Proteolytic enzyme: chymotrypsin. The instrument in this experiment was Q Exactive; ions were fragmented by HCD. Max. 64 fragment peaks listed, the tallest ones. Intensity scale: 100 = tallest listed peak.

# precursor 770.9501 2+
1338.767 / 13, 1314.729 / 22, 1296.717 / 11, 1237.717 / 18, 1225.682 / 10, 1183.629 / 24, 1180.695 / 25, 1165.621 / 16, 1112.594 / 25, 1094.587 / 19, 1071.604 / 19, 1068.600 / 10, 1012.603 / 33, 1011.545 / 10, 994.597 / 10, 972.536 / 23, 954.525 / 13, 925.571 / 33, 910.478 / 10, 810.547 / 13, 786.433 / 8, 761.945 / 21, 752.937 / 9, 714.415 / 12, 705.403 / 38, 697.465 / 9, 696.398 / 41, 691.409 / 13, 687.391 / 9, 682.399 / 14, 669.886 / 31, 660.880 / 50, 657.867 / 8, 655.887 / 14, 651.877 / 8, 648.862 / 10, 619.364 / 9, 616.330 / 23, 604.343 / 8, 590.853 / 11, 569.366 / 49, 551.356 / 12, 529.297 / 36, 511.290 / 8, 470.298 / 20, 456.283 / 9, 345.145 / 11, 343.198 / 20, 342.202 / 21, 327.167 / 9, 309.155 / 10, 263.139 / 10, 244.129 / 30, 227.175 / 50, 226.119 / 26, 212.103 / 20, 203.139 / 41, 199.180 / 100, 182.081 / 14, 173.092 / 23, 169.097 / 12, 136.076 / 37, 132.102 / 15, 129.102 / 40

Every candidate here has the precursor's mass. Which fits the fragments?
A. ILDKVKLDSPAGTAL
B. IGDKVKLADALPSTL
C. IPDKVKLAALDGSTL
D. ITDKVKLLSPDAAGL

Candidate A, ILDKVKLDSPAGTAL.

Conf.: near certain
Peak annotations:
m/z 132.102: y1
m/z 169.097: internal PA
m/z 173.092: internal TA
m/z 199.180: a2
m/z 203.139: y2
m/z 226.119: internal PAG
m/z 227.175: b2
m/z 244.129: internal DK
m/z 327.167: internal PAGT
m/z 342.202: b3
m/z 343.198: y4-18
m/z 456.283: internal LDKV
m/z 470.298: b4
m/z 511.290: y6-18
m/z 529.297: y6
m/z 551.356: b5-18
m/z 569.366: b5
m/z 590.853: b11^2+
m/z 616.330: y7
m/z 619.364: b12^2+
m/z 648.862: y13-18^2+
m/z 657.867: y13^2+
m/z 660.880: b13-18^2+
m/z 669.886: b13^2+
m/z 696.398: b14-18^2+
m/z 697.465: b6
m/z 705.403: b14^2+
m/z 714.415: y14^2+
m/z 761.945: precursor-18^2+
m/z 810.547: b7
m/z 925.571: b8
m/z 954.525: y10-18
m/z 972.536: y10
m/z 994.597: b9-18
m/z 1012.603: b9
m/z 1071.604: y11
m/z 1180.695: b11
m/z 1237.717: b12
m/z 1296.717: y13-18
m/z 1314.729: y13
m/z 1338.767: b13